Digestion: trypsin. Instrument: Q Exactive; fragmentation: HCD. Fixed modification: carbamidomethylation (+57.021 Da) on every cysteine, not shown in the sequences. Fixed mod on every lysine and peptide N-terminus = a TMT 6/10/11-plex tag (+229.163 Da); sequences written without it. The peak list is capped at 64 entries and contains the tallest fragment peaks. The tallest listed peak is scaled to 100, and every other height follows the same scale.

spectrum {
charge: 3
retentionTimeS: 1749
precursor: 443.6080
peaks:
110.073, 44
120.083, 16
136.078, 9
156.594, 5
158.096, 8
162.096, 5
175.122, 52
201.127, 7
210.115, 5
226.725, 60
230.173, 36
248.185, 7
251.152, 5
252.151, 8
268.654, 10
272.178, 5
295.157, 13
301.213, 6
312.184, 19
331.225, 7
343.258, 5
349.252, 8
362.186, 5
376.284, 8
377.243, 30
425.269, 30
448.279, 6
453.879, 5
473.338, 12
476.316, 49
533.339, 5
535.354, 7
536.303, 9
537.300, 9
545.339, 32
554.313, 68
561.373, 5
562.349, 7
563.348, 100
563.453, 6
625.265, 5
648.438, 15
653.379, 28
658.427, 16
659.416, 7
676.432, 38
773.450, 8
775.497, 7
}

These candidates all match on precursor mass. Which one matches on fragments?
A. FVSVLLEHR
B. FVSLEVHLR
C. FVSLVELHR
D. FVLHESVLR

Best fit: C

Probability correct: 99%
Peak identities:
  110.073 immonium H
  120.083 immonium F
  156.594 y2^2
  158.096 y1-NH3
  175.122 y1
  201.127 int SL
  230.173 whole tag
  251.152 int LH
  268.654 y4-H2O^2
  295.157 y2-NH3
  312.184 y2
  349.252 a1
  377.243 b1
  425.269 y3
  476.316 b2
  535.354 a3
  536.303 y4-H2O
  545.339 b3-H2O
  554.313 y4
  563.348 b3
  648.438 a4
  653.379 y5
  658.427 b4-H2O
  676.432 b4
  775.497 b5